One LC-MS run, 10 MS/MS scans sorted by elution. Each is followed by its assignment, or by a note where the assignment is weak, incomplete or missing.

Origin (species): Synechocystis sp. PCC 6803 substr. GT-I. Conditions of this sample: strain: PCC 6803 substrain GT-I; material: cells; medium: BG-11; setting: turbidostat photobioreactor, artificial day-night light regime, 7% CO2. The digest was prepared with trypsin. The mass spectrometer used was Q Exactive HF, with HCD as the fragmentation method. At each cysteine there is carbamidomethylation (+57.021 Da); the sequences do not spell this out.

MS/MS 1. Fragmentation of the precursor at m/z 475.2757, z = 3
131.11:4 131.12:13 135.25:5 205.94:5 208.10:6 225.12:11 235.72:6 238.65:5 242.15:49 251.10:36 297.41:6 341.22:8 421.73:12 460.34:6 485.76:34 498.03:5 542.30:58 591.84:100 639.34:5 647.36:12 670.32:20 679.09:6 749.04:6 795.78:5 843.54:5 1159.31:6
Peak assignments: y9^2+ at 421.73, y10^2+ +Q at 485.76, y11^2+ +I at 542.30, y12^2+ +V at 591.84, b2 +LQ at 242.15, b3 +V at 341.22, y13-NH3^2+ at 647.36, b2-NH3 at 225.12
Peptide: LQVIQGAAPGRGTR
Assignment confidence: highly likely
Explained intensity: 65% | Neutral mass: 1422.805 Da | Residues the ladder does not order: L1-Q2, G6-R14

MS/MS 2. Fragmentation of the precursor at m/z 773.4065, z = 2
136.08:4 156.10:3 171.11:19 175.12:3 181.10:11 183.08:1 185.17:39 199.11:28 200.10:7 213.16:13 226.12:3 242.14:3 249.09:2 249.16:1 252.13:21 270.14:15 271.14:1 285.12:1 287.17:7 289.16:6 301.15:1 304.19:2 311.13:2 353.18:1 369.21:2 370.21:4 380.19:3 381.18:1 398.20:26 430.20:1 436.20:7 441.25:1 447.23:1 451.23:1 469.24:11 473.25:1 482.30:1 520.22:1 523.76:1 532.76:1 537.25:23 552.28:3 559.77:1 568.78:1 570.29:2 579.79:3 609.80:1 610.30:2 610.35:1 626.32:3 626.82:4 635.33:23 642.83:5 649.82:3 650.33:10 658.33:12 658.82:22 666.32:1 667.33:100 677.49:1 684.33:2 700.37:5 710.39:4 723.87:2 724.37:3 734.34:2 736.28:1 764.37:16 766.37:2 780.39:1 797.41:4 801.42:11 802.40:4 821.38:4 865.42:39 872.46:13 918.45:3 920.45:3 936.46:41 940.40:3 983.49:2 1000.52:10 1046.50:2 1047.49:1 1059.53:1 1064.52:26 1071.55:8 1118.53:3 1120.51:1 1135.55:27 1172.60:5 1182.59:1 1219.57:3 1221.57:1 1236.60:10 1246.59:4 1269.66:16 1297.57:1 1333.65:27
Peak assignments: y1 +R at 175.12, y2 +N at 289.16, y3 +M(ox) at 436.20, y4 +T at 537.25, y5 +L at 650.33, y6 +N at 764.37, y7 +T at 865.42, y8 +A at 936.46, y9 +Q at 1064.52, y9^2+ at 532.76, y10 +A at 1135.55, y11 +T at 1236.60, y12 +P at 1333.65, y12^2+ at 667.33, y13^2+ +I at 723.87, b2 +VI at 213.16, b5 +PTA at 482.30, b6 +Q at 610.35, y4-CH4SO at 473.25, y4-NH3 at 520.22, y6-CH4SO at 700.37, y7-CH4SO at 801.42, y8-CH4SO at 872.46, y8-H2O at 918.45, y9-CH4SO at 1000.52, y9-H2O at 1046.50, y9-NH3 at 1047.49, y9-H2O^2+ at 523.76, y10-CH4SO at 1071.55, y10-NH3 at 1118.53, y10-NH3^2+ at 559.77, y11-CH4SO at 1172.60, y11-NH3 at 1219.57, y11-H2O^2+ at 609.80, y12-CH4SO at 1269.66, y12-CH4SO^2+ at 635.33, y12-H2O^2+ at 658.33, y12-NH3^2+ at 658.82, a2 at 185.17, int. PT-CO at 171.11, int. PT-H2O at 181.10, int. PT at 199.11, int. AQ at 200.10, int. TM(ox) at 249.09, int. PTA-H2O at 252.13, int. PTA at 270.14, int. AQA at 271.14, int. TAQ at 301.15, int. PTAQ at 398.20, int. PTAQA at 469.24, int. PTAQAT at 570.29
Peptide: VIPTAQATNLTM(ox)NR
Assignment confidence: almost certain
Explained intensity: 86% | Neutral mass: 1544.798 Da | Residues the ladder does not order: none

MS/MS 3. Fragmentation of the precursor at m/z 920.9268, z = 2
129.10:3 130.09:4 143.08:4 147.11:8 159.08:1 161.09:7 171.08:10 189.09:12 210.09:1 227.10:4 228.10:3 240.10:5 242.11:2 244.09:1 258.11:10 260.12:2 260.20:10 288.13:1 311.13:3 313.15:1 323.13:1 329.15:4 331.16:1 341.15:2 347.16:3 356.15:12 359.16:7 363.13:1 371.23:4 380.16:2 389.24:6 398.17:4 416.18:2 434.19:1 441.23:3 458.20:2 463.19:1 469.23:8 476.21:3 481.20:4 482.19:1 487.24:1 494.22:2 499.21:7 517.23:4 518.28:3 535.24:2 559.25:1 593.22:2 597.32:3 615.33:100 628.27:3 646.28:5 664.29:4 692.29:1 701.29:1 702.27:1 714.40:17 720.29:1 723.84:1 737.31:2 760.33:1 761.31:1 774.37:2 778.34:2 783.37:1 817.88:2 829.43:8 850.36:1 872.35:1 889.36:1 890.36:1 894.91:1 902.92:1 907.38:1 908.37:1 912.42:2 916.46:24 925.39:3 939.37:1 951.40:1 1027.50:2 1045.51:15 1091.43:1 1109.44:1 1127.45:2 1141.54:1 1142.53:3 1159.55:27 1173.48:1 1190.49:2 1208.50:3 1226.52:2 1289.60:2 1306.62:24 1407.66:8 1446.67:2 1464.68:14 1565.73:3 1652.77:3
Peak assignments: y1 +K at 147.11, y2 +I at 260.20, y3 +E at 389.24, y4 +E at 518.28, y5 +P at 615.33, y6 +V at 714.40, y7 +D at 829.43, y8 +S at 916.46, y9 +E at 1045.51, y10 +N at 1159.55, y11 +F at 1306.62, y12 +T at 1407.66, y13 +G at 1464.68, y14 +T at 1565.73, y14^2+ at 783.37, y15 +S at 1652.77, b2 +ST at 189.09, b5 +STG at 434.19, b6 +T at 535.24, b9 +FNE at 925.39, b11 +SD at 1127.45, b12 +V at 1226.52, y1-H2O at 129.10, y1-NH3 at 130.09, y3-H2O at 371.23, y5-H2O at 597.32, y9-H2O at 1027.50, y10-H2O at 1141.54, y10-NH3 at 1142.53, y11-NH3 at 1289.60, y13-H2O at 1446.67, y13-H2O^2+ at 723.84, y14-H2O^2+ at 774.37, y15-H2O^2+ at 817.88, b2-H2O at 171.08, b3-H2O at 258.11, b4-H2O at 359.16, b5-H2O at 416.18, b6-H2O at 517.23, b7-H2O at 664.29, b8-H2O at 778.34, b9-H2O at 907.38, b9-NH3 at 908.37, b11-H2O at 1109.44, b12-H2O at 1208.50, a2 at 161.09, precursor-NH3^2+ at 912.42, int. TG at 159.08, int. PE at 227.10, int. TGT-H2O at 242.11, int. NE at 244.09, int. TGT at 260.12, int. TSTG at 347.16, int. PEE at 356.15, int. PEEI at 469.23
Peptide: STSTGTFNESDVPEEIK
Assignment confidence: almost certain
Explained intensity: 81% | Neutral mass: 1839.839 Da | Residues the ladder does not order: S1-T2

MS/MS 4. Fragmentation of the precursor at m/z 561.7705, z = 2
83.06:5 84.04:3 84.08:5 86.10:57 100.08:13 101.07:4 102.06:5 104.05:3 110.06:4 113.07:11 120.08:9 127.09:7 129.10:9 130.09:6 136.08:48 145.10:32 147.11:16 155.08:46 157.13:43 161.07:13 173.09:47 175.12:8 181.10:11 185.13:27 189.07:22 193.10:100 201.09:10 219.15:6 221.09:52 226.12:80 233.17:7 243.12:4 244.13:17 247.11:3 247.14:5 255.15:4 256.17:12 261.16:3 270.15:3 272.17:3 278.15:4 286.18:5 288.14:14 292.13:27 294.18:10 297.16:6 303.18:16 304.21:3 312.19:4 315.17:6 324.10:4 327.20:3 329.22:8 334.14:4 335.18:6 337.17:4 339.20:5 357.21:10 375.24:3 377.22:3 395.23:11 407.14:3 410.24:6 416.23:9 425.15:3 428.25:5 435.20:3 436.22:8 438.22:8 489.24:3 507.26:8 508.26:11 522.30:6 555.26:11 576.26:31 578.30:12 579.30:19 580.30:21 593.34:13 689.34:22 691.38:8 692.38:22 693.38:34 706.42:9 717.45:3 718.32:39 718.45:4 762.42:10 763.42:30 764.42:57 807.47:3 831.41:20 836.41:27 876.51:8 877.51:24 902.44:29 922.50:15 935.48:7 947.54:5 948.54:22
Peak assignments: y1 +K at 147.11, y2 +F at 294.18, y3 +T at 395.23, y4 +C at 555.26, y5 +Y at 718.32, y6 +I at 831.41, y7 +A at 902.44, b2 +GY at 221.09, b3 +A at 292.13, y1-H2O at 129.10, y1-NH3 at 130.09, y3-H2O at 377.22, a2 at 193.10, int. YCT-H2O at 407.14, int. YCT at 425.15, immonium K-NH3 at 84.08, immonium L/I at 86.10, immonium F at 120.08, immonium Y at 136.08
Peptide: GYAIYCTFK
Assignment confidence: almost certain
Explained intensity: 31% | Neutral mass: 1121.526 Da | Residues the ladder does not order: G1-Y2

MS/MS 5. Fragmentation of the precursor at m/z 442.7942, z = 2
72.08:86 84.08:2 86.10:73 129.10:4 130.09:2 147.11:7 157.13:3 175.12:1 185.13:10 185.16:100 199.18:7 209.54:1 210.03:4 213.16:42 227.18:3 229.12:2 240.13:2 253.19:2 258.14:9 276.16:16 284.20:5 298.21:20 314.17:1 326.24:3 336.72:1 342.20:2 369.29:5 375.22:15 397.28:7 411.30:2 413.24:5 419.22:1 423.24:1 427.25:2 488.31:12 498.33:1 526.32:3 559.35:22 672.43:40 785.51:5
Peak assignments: y1 +K at 147.11, y2 +E at 276.16, y3 +V at 375.22, y4 +L at 488.31, y5 +A at 559.35, y6 +L at 672.43, y6^2+ at 336.72, y7 +L at 785.51, b2 +VL at 213.16, b3 +L at 326.24, b4 +A at 397.28, y1-H2O at 129.10, y1-NH3 at 130.09, y2-H2O at 258.14, a2 at 185.16, a4 at 369.29, int. LA-CO at 157.13, int. LA at 185.13, int. LL-CO at 199.18, int. LL at 227.18, int. VE at 229.12, int. ALV at 284.20, int. LLA at 298.21, int. LVE at 342.20, int. LLAL at 411.30, int. ALVE at 413.24, immonium V at 72.08, immonium K-NH3 at 84.08, immonium L/I at 86.10
Peptide: VLLALVEK
Assignment confidence: almost certain
Explained intensity: 96% | Neutral mass: 883.574 Da | Residues the ladder does not order: none

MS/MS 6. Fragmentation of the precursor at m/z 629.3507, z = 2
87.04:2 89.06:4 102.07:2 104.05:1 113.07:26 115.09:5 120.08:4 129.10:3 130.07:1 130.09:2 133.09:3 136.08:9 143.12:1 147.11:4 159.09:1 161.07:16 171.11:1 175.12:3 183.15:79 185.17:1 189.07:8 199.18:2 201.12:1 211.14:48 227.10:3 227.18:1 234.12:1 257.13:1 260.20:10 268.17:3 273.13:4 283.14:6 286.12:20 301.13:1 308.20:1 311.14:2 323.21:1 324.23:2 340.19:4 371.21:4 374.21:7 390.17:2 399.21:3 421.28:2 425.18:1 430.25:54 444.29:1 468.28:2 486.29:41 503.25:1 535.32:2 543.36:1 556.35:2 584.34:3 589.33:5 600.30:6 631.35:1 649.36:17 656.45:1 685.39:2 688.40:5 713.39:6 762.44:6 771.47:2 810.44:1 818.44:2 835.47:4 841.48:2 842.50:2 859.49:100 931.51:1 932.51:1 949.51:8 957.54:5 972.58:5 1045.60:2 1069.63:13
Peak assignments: y1 +K at 147.11, y2 +L at 260.20, y4 +PE at 486.29, y5 +Y at 649.36, y6 +L at 762.44, y7 +P at 859.49, y7^2+ at 430.25, y8 +L at 972.58, y9 +P at 1069.63, y9^2+ at 535.32, b2 +GM at 189.07, b3 +P at 286.12, b4 +L at 399.21, y1-H2O at 129.10, y1-NH3 at 130.09, y4-H2O at 468.28, y5-H2O at 631.35, y7-H2O at 841.48, a2 at 161.07, a4 at 371.21, int. PL-CO at 183.15, int. PL at 211.14, int. PE at 227.10, int. PLP at 308.20, int. LPL at 324.23, int. PEL at 340.19, int. PLY at 374.21, int. YPE at 390.17, int. PLPL at 421.28, int. LYPE at 503.25, int. PLPLY at 584.34, int. PLYPE at 600.30, int. PLYPEL at 713.39, immonium M at 104.05, immonium Y at 136.08
Peptide: GMPLPLYPELK
Assignment confidence: almost certain
Explained intensity: 79% | Neutral mass: 1256.687 Da | Residues the ladder does not order: G1-M2, P8-E9
Another precursor seems to contribute: NWDADLVVLGR/2 at m/z 629.33, with y1 at 175.12, b2 at 301.13, y4 at 444.29, y5 at 543.36, y6 at 656.45, y7 at 771.47, y9 at 957.54

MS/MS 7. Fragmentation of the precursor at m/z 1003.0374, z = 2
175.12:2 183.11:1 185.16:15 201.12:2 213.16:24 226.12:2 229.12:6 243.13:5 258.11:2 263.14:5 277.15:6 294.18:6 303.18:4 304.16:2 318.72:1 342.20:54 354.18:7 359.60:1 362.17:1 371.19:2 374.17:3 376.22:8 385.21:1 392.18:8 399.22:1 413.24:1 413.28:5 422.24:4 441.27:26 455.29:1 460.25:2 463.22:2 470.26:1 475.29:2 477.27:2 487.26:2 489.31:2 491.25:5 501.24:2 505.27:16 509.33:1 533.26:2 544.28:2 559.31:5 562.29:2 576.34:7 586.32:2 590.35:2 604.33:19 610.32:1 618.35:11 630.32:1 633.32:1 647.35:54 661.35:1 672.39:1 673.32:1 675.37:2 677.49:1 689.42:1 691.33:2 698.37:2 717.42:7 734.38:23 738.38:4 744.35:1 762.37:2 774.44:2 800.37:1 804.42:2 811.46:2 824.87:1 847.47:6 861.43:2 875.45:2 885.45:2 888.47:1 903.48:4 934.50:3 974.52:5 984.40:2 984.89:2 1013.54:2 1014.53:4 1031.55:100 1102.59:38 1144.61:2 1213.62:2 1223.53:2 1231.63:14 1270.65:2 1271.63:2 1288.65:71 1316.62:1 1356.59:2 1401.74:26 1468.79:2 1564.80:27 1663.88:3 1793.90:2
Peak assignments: y2 +FK at 294.18, y3 +Q at 422.24, y5 +PQ at 647.35, y6 +S at 734.38, y7 +L at 847.47, y8 +S at 934.50, y9 +P at 1031.55, y10 +A at 1102.59, y11 +E at 1231.63, y12 +G at 1288.65, y13 +L at 1401.74, y14 +Y at 1564.80, y15 +V at 1663.88, b2 +VI at 213.16, b3 +E at 342.20, b4 +V at 441.27, b5 +Y at 604.33, b6 +L at 717.42, b7 +G at 774.44, b8 +E at 903.48, b9 +A at 974.52, y2-NH3 at 277.15, y5-NH3 at 630.32, y9-H2O at 1013.54, y9-NH3 at 1014.53, y11-H2O at 1213.62, y12-H2O at 1270.65, y12-NH3 at 1271.63, b5-H2O at 586.32, a2 at 185.16, a4 at 413.28, a5 at 576.34, a6 at 689.42, int. SL-H2O at 183.11, int. SL at 201.12, int. PQ at 226.12, int. EV at 229.12, int. IE at 243.13, int. GEA at 258.11, int. VY at 263.14, int. PQQ at 354.18, int. LGEA at 371.19, int. EVY-H2O at 374.17, int. VYL at 376.22, int. PSLS at 385.21, int. EVY at 392.18, int. YLGE at 463.22, int. PQQF at 501.24, int. IEVY at 505.27
Peptide: VIEVYLGEAPSLSPQQFK
Assignment confidence: almost certain
Explained intensity: 86% | Neutral mass: 2004.060 Da | Residues the ladder does not order: V1-I2, P14-Q15, F17-K18

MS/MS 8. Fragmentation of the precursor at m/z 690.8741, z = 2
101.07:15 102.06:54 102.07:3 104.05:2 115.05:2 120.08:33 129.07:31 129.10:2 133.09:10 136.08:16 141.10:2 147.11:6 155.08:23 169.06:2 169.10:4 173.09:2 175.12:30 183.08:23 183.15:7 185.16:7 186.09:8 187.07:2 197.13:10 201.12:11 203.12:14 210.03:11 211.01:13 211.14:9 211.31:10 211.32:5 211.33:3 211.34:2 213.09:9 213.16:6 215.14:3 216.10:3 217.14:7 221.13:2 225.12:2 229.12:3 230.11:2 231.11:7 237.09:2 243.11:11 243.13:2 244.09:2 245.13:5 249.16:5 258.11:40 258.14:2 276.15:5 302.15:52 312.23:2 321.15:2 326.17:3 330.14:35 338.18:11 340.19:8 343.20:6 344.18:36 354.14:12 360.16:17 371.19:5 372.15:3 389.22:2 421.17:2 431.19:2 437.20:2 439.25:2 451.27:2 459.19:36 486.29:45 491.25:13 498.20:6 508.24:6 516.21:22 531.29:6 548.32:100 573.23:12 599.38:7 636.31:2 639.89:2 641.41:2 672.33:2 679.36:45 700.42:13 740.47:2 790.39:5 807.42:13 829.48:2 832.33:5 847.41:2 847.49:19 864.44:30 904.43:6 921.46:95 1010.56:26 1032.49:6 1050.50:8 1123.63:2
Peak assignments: y1 +K at 147.11, y2 +E at 276.15, y4 +PL at 486.29, y5 +L at 599.38, y6 +T at 700.42, y7 +F at 847.49, y8 +Y at 1010.56, y9 +I at 1123.63, b2 +GA at 129.07, b3 +E at 258.11, b4 +I at 371.19, y1-H2O at 129.10, y2-H2O at 258.14, y7-H2O at 829.48, a2 at 101.07, a3 at 230.11, a4 at 343.20, int. PLE at 340.19, immonium E at 102.06, immonium F at 120.08, immonium Y at 136.08
Peptide: GAEIYFTLPLEK
Assignment confidence: almost certain
Explained intensity: 27% | Neutral mass: 1379.734 Da | Residues the ladder does not order: G1-A2, P9-L10

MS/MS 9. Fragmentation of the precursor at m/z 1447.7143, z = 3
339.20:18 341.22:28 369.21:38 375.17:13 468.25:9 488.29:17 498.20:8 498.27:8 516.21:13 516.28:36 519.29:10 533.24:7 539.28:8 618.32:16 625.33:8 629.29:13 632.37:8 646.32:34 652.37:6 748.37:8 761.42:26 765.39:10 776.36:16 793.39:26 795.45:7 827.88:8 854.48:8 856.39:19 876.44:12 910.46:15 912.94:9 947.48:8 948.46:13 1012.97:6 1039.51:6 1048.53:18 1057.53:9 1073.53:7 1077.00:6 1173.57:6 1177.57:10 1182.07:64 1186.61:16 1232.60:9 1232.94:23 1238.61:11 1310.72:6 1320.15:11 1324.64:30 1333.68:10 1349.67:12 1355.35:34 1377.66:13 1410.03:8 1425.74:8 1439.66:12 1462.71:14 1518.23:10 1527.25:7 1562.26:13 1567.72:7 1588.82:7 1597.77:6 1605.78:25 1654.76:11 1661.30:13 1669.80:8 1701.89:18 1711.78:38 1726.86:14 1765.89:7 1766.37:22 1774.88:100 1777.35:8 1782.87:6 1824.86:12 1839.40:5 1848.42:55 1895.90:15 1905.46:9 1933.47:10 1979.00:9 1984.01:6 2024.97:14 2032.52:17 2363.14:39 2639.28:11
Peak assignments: y4 at 519.29, y5 +I at 632.37, y6 +E at 761.42, y7 +D at 876.44, y8 +A at 947.48, y9 +T at 1048.53, y10 +E at 1177.57, y11 +F at 1324.64, y12 +D at 1439.66, y13 +Q at 1567.72, y14 +S at 1654.76, y14^2+ at 827.88, y15 +G at 1711.78, y15^2+ at 856.39, y16 +L at 1824.86, y16^2+ at 912.94, y17 +A at 1895.90, y17^2+ at 948.46, y18^2+ +E at 1012.97, y19^2+ +Q at 1077.00, y21 +PL at 2363.14, y21^2+ at 1182.07, y22^2+ +L at 1238.61, y23 +Y at 2639.28, y23^2+ at 1320.15, y24^2+ +D at 1377.66, y26^2+ +GI at 1462.71, y28^2+ +AQ at 1562.26, y29^2+ +S at 1605.78, y30^2+ +Q at 1669.80, y32^2+ +PL at 1774.88, y33^2+ +F at 1848.42, y35^2+ +GI at 1933.47, y37^2+ +PT at 2032.52, y37^3+ at 1355.35, b3 +NYP at 375.17, b5 +TG at 533.24, b6 +I at 646.32, b7 +F at 793.39, b18 at 1979.00, y21-NH3^2+ at 1173.57, y27-NH3^2+ at 1518.23, y30-NH3^2+ at 1661.30, y32-NH3^2+ at 1766.37, y33-H2O^2+ at 1839.40, b5-NH3 at 516.21, b6-NH3 at 629.29, b7-NH3 at 776.36, a6 at 618.32, a7 at 765.39, int. PLQ at 339.20, int. PTGI at 369.21, int. PLQE at 468.25, int. PTGIF at 516.28, int. PLQEA at 539.28, int. PLQSAQ at 625.33, int. PLQEAL at 652.37
Peptide: NYPTGIFPLQSAQGIDYLPLQEALGSQDFETADEITRDK
Assignment confidence: almost certain
Explained intensity: 77% | Neutral mass: 4340.121 Da | Residues the ladder does not order: N1-Y2, P8-L9, A12-Q13, G14-I15, P19-L20, T36-K39

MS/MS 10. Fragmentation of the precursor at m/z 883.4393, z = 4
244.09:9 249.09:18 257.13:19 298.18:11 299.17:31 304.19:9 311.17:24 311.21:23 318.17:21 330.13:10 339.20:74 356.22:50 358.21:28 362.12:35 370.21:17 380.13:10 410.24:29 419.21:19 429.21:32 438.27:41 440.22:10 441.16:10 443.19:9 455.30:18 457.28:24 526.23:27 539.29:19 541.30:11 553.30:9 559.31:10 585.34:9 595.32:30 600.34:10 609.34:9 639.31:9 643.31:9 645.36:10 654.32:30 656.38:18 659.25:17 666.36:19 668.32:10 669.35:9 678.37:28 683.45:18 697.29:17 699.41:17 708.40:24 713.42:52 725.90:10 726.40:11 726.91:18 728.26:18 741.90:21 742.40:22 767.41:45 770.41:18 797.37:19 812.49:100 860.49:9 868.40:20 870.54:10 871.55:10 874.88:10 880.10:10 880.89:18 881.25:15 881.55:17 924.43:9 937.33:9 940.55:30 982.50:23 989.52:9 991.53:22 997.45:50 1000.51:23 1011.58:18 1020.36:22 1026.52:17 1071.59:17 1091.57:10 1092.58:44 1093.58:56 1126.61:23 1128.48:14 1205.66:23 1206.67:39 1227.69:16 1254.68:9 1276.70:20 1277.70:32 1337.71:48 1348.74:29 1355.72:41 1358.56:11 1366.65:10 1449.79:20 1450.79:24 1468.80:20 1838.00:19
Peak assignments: y3 +LGE at 318.17, y4 +T at 419.21, y6 +MM(ox) at 697.29, b3 +LLE at 356.22, b5 +PF at 600.34, b6 +L at 713.42, b7 +V at 812.49, b8 +Q at 940.55, b9 +A at 1011.58, b10 +D at 1126.61, b11 +Q at 1254.68, b12 +T at 1355.72, b13 +I at 1468.80, b17 at 1838.00, b12-H2O at 1337.71, b13-H2O at 1450.79, int. GQA at 257.13, int. VQA at 299.17, int. APAA at 311.17, int. AEE at 330.13, int. PAAV at 339.20, int. PFL at 358.21, int. MM(ox)T-H2O at 362.12, int. LGQA at 370.21, int. MM(ox)T at 380.13, int. PAAVA at 410.24, int. QADQ at 443.19, int. PFLV at 457.28, int. PAAVAE at 539.29, int. PFLVQ at 585.34
Peptide: LLEPFLVQADQTILGQAPAAVAEEEAEMM(ox)TLGE
Assignment confidence: about even
Other candidates: LLEPFLVQADQTILGQAPAAVAEEEAEM(ox)MTLGE - about even
Positional isomers that this scan does not fully resolve.
Neutral mass: 3529.728 Da